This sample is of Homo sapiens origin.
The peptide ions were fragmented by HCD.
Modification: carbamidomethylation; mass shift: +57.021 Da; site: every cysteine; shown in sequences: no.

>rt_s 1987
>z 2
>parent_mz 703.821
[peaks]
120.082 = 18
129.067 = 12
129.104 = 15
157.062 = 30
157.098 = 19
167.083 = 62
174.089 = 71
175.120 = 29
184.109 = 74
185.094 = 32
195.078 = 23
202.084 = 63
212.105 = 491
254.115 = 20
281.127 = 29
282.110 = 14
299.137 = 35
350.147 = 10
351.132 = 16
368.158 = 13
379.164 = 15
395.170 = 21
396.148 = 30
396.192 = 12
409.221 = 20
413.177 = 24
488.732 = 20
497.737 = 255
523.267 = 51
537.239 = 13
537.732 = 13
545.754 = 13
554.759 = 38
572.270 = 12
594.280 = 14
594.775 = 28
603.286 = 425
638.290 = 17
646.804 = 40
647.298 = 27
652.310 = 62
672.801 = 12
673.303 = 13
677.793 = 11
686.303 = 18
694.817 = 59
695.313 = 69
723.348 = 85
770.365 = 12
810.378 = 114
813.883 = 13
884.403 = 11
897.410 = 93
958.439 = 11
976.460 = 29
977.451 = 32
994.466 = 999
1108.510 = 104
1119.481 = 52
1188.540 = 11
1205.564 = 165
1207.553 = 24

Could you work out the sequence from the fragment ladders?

The 2+ precursor ion, m/z 703.821, has neutral mass 1405.627 Da.

Starting from water plus a proton (19.018), the y series reads from the C-terminus:
y1 175.120: +156.102 = R
y3 409.221: +234.101 = a gap that could be A + Y, or F + S, or H + P
y4 523.267: +114.046 = N
y5 652.310: +129.043 = E
y6 723.348: +71.038 = A
y7 810.378: +87.030 = S
y8 897.410: +87.032 = S
y9 994.466: +97.056 = P
y10 1108.510: +114.044 = N
y11 1205.564: +97.054 = P
Intact peptide (MH+) less the final y ion: 201.07 = a gap that could be N + S

b fragments, read from the N-terminus, starting with one proton (1.007):
b2 202.084: +201.077 = a gap that could be N + S
b3 299.137: +97.053 = P
b4 413.177: +114.040 = N

So far the sequence reads <201.077>PNPSSAEN<234.101>R, with masses in place of the unread parts.

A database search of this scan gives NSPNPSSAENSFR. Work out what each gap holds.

NS weighs 201.075, for the gap of 201.077.
SF weighs 234.100, for the gap of 234.101.
The peptide's calculated mass is 1405.622 Da.

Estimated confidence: 99%
Marked peaks:
120.082	F immonium
157.098	SP-CO internal
167.083	SP-H2O internal
174.089	a_2
175.120	y_1
184.109	PN-CO internal
185.094	SP internal
202.084	b_2
212.105	PN internal
281.127	b_3-H2O
282.110	b_3-NH3
299.137	b_3
395.170	b_4-H2O
396.192	SPNP internal
409.221	y_3
413.177	b_4
488.732	y_9-H2O++
497.737	y_9++
523.267	y_4
545.754	y_10-H2O++
554.759	y_10++
594.280	y_11-H2O++
594.775	y_11-NH3++
603.286	y_11++
638.290	y_12-NH3++
646.804	y_12++
652.310	y_5
694.817	parent-H2O++
695.313	parent-NH3++
723.348	y_6
810.378	y_7
897.410	y_8
976.460	y_9-H2O
994.466	y_9
1108.510	y_10
1188.540	y_11-NH3
1205.564	y_11